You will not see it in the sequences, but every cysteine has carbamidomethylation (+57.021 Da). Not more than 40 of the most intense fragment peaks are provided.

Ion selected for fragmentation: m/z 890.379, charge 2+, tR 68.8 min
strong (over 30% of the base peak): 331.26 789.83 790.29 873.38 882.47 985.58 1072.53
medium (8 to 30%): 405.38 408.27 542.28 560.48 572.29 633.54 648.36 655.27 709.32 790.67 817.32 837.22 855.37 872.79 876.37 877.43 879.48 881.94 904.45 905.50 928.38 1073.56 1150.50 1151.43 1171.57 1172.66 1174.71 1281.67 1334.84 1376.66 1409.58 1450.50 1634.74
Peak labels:
ion	m/z
y3	331.26
y7	817.32
y8	904.45
y10	1150.50
b8	876.37
y5-NH3	542.28
y14-NH3	1634.74
Leading candidate: GANEEEDMSEEDIALK (good)
Backbone bonds with an ion: 4 of 15; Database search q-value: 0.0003; Species: Prymnesium parvum; Neutral mass: 1778.743 Da; Residues whose order the peaks leave open: G1-E6, D7-M8, E10-I13, A14-K16

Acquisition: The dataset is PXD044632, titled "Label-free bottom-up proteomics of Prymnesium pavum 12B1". Origin (species): Prymnesium parvum. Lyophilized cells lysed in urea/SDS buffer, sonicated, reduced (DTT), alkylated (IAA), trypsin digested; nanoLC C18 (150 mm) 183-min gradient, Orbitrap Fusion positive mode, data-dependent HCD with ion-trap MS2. The enzyme used for digestion was trypsin. The fragmentation method was CID, and the measurements were made on Orbitrap Fusion. Fragment m/z values are accurate only to about 0.5.